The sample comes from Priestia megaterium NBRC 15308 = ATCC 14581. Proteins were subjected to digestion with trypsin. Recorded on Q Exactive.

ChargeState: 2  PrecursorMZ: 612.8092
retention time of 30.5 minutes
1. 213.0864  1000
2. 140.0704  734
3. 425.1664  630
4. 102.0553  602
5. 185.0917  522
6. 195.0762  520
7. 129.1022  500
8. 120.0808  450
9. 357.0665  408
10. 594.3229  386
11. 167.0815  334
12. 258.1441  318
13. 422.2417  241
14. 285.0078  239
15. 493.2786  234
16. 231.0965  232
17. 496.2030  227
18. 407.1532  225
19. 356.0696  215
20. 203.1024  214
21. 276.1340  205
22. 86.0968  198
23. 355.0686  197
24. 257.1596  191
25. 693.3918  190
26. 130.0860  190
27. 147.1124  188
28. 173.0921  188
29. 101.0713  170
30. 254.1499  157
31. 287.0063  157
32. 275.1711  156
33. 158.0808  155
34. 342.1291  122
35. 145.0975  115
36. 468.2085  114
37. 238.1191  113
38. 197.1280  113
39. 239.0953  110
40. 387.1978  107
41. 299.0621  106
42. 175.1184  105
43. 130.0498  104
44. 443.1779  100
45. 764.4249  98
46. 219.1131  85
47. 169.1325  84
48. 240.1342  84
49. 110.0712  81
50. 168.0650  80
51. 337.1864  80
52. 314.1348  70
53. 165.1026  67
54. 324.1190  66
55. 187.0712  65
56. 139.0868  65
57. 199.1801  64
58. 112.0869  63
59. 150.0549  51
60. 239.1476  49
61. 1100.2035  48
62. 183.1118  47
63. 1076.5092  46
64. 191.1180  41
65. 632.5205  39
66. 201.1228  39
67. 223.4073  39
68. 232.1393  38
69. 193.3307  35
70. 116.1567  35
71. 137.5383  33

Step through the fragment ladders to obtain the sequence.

Precursor m/z = 612.8092, charge = 2+, neutral mass = 1223.604 Da.

y ladder (C-terminus first), start = water + proton (19.018):
y1 147.1124: +128.0946 = K
y2 275.1711: +128.0587 = Q
y3 422.2417: +147.0706 = F
y4 493.2786: +71.0369 = A
y5 594.3229: +101.0443 = T
y6 693.3918: +99.0689 = V
y7 764.4249: +71.0331 = A
Step from the final y ion to the whole peptide (MH+): 460.19 = an unread stretch

Result: [460.19 Da]AVTAFQK, incomplete where a mass is shown.

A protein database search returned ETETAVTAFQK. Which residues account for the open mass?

ETET weighs 460.181, for the gap of 460.19.
Total: 1223.603 Da calculated, 1223.604 Da from the precursor.

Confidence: 99%
Peak identities: 101.0713 imm(Q); 102.0553 a1; 120.0808 imm(F); 129.1022 y1-H2O; 130.0860 y1-NH3; 147.1124 y1; 203.1024 a2; 213.0864 b2-H2O; 231.0965 b2; 257.1596 y2-H2O; 258.1441 y2-NH3; 275.1711 y2; 342.1291 b3-H2O; 422.2417 y3; 443.1779 b4-H2O; 493.2786 y4; 594.3229 y5; 693.3918 y6; 764.4249 y7